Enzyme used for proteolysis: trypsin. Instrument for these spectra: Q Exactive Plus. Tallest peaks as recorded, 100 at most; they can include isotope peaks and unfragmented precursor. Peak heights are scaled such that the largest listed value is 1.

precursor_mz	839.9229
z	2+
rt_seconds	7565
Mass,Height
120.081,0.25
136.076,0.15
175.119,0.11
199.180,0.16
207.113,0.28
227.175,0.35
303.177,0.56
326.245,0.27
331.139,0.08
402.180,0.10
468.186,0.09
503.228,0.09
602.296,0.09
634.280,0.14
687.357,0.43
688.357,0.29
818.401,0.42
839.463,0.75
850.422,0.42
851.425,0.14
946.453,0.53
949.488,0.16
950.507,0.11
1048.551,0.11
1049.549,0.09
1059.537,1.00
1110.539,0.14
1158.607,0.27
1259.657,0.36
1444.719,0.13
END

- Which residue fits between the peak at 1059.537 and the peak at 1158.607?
  The observed gap, 99.070, agrees with the residue mass of valine (V), 99.068.

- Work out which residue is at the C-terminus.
  Arginine, R.

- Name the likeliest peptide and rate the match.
  SFGGATVLQALSEDQR
Confidence: 0.99

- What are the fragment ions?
  F immonium 120.081 | y1 175.119 | a2 207.113 | y2 303.177 | b4-H2O 331.139 | b5-H2O 402.180 | b6-H2O 503.228 | b7-H2O 602.296 | y5 634.280 | y7 818.401 | y8 946.453 | y9 1059.537 | y10 1158.607 | y11 1259.657 | y14 1444.719